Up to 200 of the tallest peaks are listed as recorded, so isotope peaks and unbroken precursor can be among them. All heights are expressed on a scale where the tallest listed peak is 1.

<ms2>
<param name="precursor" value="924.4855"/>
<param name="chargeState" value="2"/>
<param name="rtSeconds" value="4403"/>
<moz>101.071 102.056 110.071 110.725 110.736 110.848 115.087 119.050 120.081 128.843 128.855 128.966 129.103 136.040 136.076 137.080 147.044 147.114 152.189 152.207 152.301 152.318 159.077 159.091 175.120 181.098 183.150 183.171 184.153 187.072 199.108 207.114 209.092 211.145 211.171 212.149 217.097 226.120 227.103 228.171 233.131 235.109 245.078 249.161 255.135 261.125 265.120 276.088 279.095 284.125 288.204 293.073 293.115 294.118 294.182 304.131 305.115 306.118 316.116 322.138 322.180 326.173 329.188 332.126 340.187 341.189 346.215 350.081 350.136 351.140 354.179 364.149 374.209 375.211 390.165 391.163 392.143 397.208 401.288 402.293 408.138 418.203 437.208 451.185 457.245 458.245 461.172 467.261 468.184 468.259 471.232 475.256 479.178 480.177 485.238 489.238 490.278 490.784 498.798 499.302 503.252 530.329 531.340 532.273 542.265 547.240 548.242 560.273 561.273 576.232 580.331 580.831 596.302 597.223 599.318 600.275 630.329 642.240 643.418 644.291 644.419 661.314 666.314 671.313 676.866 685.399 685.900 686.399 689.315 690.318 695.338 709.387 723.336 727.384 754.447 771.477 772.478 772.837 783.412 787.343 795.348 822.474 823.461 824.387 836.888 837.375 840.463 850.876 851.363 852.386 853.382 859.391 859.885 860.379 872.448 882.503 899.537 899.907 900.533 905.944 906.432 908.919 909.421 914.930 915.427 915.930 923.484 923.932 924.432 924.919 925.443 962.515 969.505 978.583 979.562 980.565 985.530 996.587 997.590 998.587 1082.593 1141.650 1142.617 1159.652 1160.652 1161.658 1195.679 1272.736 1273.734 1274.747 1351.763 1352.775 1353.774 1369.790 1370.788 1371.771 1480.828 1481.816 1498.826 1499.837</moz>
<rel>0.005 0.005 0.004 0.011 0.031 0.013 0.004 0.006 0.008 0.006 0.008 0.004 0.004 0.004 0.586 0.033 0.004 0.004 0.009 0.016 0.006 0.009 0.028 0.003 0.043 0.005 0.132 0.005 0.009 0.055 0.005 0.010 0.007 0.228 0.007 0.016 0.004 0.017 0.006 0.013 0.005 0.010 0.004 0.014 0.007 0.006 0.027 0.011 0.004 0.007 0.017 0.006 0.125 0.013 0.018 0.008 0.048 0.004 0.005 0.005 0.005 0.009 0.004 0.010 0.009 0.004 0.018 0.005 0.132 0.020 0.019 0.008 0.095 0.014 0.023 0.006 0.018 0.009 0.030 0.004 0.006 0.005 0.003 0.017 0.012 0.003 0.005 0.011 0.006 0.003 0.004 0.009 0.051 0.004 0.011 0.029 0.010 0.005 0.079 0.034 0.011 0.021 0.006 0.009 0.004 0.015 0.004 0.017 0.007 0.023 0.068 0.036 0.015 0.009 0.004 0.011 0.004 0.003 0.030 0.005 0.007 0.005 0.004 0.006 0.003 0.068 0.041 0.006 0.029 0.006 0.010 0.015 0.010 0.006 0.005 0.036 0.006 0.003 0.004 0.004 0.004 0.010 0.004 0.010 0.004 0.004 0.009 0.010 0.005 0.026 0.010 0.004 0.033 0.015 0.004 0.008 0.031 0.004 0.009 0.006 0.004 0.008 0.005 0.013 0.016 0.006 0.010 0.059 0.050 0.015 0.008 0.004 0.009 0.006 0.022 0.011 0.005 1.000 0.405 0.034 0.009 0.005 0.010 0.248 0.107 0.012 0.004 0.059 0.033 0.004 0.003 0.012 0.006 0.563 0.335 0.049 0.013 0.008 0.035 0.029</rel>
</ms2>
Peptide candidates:
1. DAYEPLYPQQLEILR (prob. 99%)
Theoretical neutral mass: 1846.9465 Da | Share of listed intensity explained: 84% | Backbone bonds with an ion: 13 of 14 | Protein match: Mitochondrial fission 1 protein (FIS1, P40515) | Taxon: Saccharomyces cerevisiae
Identified fragments:
175.12 y1
288.20 y2
401.29 y3
530.33 y4
643.42 y5
771.48 y6
899.54 y7
996.59 y8
498.80 y8^2+
1159.65 y9
580.33 y9^2+
1272.74 y10
1369.79 y11
685.40 y11^2+
1498.83 y12
187.07 b2
350.14 b3
479.18 b4
576.23 b5
689.32 b6
852.39 b7
754.45 y6-17
882.50 y7-17
978.58 y8-18
979.56 y8-17
1141.65 y9-18
1142.62 y9-17
1480.83 y12-18
332.13 b3-18
461.17 b4-18
159.08 a2
322.14 a3
451.19 a4
824.39 a7
183.15 internal-PL-28
199.11 internal-EP-28
207.11 internal-AY-28
209.09 internal-EP-18
211.15 internal-PL
226.12 internal-PQ
227.10 internal-EP
233.13 internal-YP-28
235.11 internal-AY
261.13 internal-YP
265.12 internal-YE-28
293.12 internal-YE
322.18 internal-EPL-18
340.19 internal-EPL
354.18 internal-PQQ
364.15 internal-AYE
374.21 internal-PLY
390.17 internal-YEP
467.26 internal-PQQL
503.25 internal-YEPL
596.30 internal-PQQLE
599.32 internal-PLYPQ
709.39 internal-PQQLEI
727.38 internal-PLYPQQ
101.07 immonium Q
102.06 immonium E
136.08 immonium Y
137.08 immonium Y M+1
184.15 internal-PL-28 M+1
212.15 internal-PL M+1
294.12 internal-YE M+1
341.19 internal-EPL M+1
351.14 b3 M+1
375.21 internal-PLY M+1
402.29 y3 M+1
480.18 b4 M+1
499.30 y8^2+ M+1
580.83 y9^2+ M+1
644.42 y5 M+1
685.90 y11^2+ M+1
686.40 y11^2+ M+2
690.32 b6 M+1
772.48 y6 M+1
853.38 b7 M+1
900.53 y7 M+1
980.57 y8-17 M+1
997.59 y8 M+1
998.59 y8 M+2
1160.65 y9 M+1
1161.66 y9 M+2
1273.73 y10 M+1
1274.75 y10 M+2
1370.79 y11 M+1
1499.84 y12 M+1

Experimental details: In terms of species, the sample is from Saccharomyces cerevisiae. The sample: material: mitochondria; genotype: fmp40 deletion; method: Orbitrap Exploris 480, DDA positive mode. Peptides were produced with trypsin as the protease. Precursor fragmentation: HCD.